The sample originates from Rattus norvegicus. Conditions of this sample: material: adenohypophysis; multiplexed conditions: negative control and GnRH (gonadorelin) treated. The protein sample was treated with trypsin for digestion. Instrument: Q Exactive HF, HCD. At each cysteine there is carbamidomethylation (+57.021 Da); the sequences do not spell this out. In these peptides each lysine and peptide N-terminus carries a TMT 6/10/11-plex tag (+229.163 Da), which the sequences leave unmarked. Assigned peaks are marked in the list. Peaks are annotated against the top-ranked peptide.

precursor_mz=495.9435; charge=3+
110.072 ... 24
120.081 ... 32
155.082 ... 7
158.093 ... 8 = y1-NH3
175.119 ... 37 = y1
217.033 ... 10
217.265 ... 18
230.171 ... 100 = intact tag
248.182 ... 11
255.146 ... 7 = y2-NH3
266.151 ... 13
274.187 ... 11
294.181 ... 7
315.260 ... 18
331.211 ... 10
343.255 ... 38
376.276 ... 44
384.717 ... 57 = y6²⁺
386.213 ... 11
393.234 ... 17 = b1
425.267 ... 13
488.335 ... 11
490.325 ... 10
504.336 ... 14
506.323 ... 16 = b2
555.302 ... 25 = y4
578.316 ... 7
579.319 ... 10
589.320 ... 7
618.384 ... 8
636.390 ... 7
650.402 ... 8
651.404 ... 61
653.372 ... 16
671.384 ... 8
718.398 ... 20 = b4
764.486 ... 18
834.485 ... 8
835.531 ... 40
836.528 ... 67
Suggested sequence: YIPN(+0.98)GRPWPR
Certainty: confident
Modifications: deamidation on N4 | Formula: C67[13C]4H105N18[15N]O16 | Precursor error: -0.3 ppm | Share of listed intensity explained: 34% | Bond coverage: 5 of 9 | Protein: RNA-binding motif, single-stranded-interacting protein 1 (Rbms1, Q5PQP1) | Organism: Rattus norvegicus